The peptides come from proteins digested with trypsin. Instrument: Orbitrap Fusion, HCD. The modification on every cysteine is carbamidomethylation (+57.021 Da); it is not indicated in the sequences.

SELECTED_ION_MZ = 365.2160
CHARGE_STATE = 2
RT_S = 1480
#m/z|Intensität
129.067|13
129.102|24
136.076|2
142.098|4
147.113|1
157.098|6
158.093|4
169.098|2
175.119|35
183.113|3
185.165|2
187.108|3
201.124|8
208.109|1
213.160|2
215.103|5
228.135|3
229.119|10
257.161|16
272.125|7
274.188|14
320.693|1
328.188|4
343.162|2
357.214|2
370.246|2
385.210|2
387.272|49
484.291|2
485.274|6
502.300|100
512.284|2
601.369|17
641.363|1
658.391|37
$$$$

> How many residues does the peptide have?
7 amino acid residues.

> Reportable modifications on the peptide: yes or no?
The answer is no.

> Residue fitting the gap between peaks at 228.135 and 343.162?
The peaks are 115.027 apart, matching aspartate (D) with residue mass 115.027.

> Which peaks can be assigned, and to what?
  129.067 b2
  129.102 int(GV-CO)
  157.098 int(GV)
  158.093 y1-NH3
  175.119 y1
  185.165 int(IV-CO)
  187.108 int(VD-CO)
  201.124 int(DI-CO)
  213.160 int(IV)
  215.103 int(VD)
  228.135 b3
  229.119 int(DI)
  257.161 y2-NH3
  272.125 int(GVD)
  274.188 y2
  320.693 y6-H2O(2+)
  328.188 int(VDI)
  343.162 b4
  370.246 y3-NH3
  385.210 int(GVDI)
  387.272 y3
  484.291 y4-H2O
  485.274 y4-NH3
  502.300 y4
  601.369 y5
  641.363 y6-NH3
  658.391 y6

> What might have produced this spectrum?
AGVDIVR
Estimated confidence: 99%
Other possibilities: none

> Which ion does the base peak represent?
m/z 502.300 corresponds to y4, i.e. the last 4 residues (DIVR), charge 1+.

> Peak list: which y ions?
y1, y2, y3, y4, y5 and y6.

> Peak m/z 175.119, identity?
What appears at m/z 175.119 is y1, namely the last residue (R), charge 1+.

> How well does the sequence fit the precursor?
Calculation gives m/z 365.2163, hence an error of -0.9 ppm.